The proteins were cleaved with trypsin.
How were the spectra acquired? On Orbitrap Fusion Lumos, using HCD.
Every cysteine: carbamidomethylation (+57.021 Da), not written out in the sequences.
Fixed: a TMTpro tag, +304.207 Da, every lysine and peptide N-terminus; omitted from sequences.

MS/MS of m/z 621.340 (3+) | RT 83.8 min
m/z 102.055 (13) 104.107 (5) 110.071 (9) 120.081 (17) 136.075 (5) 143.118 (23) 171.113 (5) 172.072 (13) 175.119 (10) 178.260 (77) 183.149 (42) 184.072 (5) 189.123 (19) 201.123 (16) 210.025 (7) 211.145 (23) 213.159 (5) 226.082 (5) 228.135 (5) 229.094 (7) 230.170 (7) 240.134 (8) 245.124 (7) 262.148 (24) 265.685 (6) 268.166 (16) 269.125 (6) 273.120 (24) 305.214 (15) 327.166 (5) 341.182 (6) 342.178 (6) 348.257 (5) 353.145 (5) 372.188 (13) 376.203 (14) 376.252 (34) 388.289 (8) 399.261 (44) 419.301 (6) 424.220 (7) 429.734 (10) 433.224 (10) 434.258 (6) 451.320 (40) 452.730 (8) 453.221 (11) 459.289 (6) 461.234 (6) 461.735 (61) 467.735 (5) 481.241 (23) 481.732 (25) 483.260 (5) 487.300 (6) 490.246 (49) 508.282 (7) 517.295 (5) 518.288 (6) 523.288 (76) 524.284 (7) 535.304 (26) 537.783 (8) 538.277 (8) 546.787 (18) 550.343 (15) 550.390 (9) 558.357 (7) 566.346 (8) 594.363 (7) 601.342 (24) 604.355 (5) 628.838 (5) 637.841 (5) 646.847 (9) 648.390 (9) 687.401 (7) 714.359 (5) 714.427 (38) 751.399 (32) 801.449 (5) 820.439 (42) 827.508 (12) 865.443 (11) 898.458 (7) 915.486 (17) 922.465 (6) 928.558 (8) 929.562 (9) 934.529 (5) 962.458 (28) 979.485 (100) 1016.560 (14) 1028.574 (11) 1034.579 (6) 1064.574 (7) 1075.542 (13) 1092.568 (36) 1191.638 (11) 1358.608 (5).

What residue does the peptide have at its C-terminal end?
That is leucine or isoleucine (L/I).

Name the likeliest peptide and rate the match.
AM[+15.9949]VENGGLVTGNPLGI
Match probability: 99%
Other candidates: nothing close

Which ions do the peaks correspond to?
imm. E = 102.055; y2-H2O = 171.113; y2 = 189.123; internal-GGL = 228.135; internal-NGG = 229.094; internal-PLG = 268.166; internal-GNP = 269.125; internal-TGN = 273.120; cleaved tag = 305.214; internal-NGGL = 342.178; a1 = 348.257; internal-VTGN = 372.188; b1 = 376.252; y4 = 399.261; b2-CH4SO = 459.289; b2 = 523.288; b3-CH4SO = 558.357; a3 = 594.363; b4-CH4SO = 687.401; b4 = 751.399; b5-CH4SO = 801.449; b5 = 865.443; b7-CH4SO = 915.486; b6 = 922.465; b7-NH3 = 962.458; b7 = 979.485; b8-CH4SO = 1028.574; a8 = 1064.574; b8-NH3 = 1075.542; b8 = 1092.568; b9 = 1191.638
Likely also present: ETIGDLTILNAQLR, 3+, precursor 621.03. Ions: y1 = 175.119; y4 = 487.300; b2 = 535.304; y5 = 601.342; b3 = 648.390; y6 = 714.427; b5 = 820.439; y7 = 827.508; y8 = 928.558